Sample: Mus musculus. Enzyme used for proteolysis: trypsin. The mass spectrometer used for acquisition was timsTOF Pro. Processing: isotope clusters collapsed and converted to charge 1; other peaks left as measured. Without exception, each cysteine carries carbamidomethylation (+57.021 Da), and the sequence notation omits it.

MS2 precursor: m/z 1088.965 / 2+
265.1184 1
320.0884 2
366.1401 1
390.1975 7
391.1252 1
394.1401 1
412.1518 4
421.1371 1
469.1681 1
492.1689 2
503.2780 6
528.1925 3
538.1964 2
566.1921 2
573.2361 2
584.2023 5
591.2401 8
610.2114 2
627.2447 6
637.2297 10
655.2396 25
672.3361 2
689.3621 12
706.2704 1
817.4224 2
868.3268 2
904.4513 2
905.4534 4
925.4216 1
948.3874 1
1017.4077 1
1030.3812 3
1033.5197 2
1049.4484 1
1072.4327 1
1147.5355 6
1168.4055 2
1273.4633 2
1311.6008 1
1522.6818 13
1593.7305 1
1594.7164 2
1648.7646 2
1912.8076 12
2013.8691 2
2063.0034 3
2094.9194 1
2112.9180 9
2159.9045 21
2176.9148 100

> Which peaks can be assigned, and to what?
precursor at 2176.9148; b6 at 655.2396; y12 at 1522.6818; y16 at 1912.8076; y5 at 689.3621; b6-H2O at 637.2297; b6-CH4SO at 591.2401; y3 at 390.1975; y4 at 503.2780; y9 at 1147.5355; a6 at 627.2447; b5 at 584.2023; b3 at 412.1518; b9 at 1030.3812; b5-H2O at 566.1921; y17 at 2013.8691; y6 at 817.4224; internal M(ox)GD at 320.0884; y5-NH3 at 672.3361; b11 at 1273.4633; y7 at 904.4513; internal TM(ox)GD at 421.1371; b3-H2O at 394.1401; internal PDYDQS at 706.2704; y13 at 1593.7305; b4 at 469.1681; y16-NH3(2+) at 948.3874; internal M(ox)GDA at 391.1252; b2 at 265.1184

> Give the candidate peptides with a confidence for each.
1) YTM(ox)GDAPDYDQSQWLNEK - 0.99

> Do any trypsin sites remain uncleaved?
No missed cleavages.

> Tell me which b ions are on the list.
b2, b3, b4, b5, b6, b9 and b11.